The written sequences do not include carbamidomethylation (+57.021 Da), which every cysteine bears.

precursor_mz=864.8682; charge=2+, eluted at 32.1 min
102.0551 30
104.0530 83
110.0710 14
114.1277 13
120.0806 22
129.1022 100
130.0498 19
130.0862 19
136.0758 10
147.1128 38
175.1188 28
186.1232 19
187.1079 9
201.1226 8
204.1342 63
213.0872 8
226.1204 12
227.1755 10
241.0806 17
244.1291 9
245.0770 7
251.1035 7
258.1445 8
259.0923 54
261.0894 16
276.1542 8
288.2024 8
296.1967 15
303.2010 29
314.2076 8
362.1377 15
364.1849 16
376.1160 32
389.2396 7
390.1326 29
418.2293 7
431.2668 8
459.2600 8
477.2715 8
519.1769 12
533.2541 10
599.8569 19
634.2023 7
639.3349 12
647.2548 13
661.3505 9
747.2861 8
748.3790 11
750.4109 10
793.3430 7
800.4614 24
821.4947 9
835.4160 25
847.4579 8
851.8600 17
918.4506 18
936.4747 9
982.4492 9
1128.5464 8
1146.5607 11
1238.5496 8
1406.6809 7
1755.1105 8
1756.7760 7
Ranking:
- (fo)-TEMEDLM(ox)SSKDDVGK (prob. 90%)
Mods: formylation on the N-terminus and oxidation on M7
Chemical formula: C68H113N17O31S2
Calculated mass: 1727.7230 Da
Intensity explained: 66%
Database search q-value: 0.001
Species: Mus musculus
Precursor neutral mass: 1727.722 Da
Residues the ladder does not order: none
Fragment ions: y1-H2O = 129.1022, immonium M = 104.0530, y2 = 204.1342, b2 = 259.0923, y1 = 147.1128, internal MED = 376.1160, a1 = 102.0551, b3 = 390.1326, y3 = 303.2010, y8 = 835.4160, y1-NH3 = 130.0862, y2-H2O = 186.1232, b1 = 130.0498, y9-CH4SO = 918.4506, b2-H2O = 241.0806, internal EM = 261.0894, a3 = 362.1377, b11-H2O++ = 647.2548, b4 = 519.1769, y7 = 748.3790, y11-CH4SO = 1146.5607, y5 = 533.2541, internal KD = 244.1291, y9 = 982.4492, y6 = 661.3505, y2-NH3 = 187.1079, b6 = 747.2861, b5 = 634.2023, y4 = 418.2293, internal ED = 245.0770

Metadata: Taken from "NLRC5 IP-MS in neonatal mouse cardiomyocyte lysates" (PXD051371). Sample organism: Mus musculus. The peptides come from proteins digested with trypsin. Data were collected with HCD fragmentation on Q Exactive HF.